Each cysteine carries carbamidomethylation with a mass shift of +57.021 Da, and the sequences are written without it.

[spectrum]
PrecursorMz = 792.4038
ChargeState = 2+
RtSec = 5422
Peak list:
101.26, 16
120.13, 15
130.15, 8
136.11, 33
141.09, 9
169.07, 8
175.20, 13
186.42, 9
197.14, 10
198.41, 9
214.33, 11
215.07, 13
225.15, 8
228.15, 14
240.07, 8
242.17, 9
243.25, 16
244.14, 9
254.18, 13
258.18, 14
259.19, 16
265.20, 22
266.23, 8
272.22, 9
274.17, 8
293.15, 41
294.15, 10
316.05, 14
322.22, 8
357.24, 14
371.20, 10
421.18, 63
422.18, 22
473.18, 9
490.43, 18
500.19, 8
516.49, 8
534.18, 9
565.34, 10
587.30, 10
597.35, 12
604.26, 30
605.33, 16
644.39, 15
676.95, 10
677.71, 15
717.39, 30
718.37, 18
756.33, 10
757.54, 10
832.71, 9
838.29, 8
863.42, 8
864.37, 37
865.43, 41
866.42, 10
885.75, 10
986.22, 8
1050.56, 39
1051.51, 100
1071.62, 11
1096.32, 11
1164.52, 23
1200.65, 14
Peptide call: YEQIWFLNPAFR [firm]
Cleavages seen: 9 of 11; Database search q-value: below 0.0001; Protein: Uncharacterized protein (SPN3US_0232, G5DEX5); Protein positions: 214-225; Taxon: Salmonella phage
Fragment matches: 175.20 y1+, 322.22 y2+, 490.43 y4+, 604.26 y5+, 717.39 y6+, 864.37 y7+, 1050.56 y8+, 293.15 b2+, 421.18 b3+, 534.18 b4+, 587.30 y5-NH3+, 265.20 a2+, 120.13 immonium F, 422.18 b3+ 13C, 718.37 y6+ 13C

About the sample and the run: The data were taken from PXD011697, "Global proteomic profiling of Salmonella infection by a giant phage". Material from Salmonella phage SPN3US was analysed. Sample conditions: material: cells; medium: M9CA medium with glucose. Protein digestion was performed with trypsin. MS instrument: Orbitrap Fusion Lumos. Expect fragment mass errors of up to 0.5 m/z.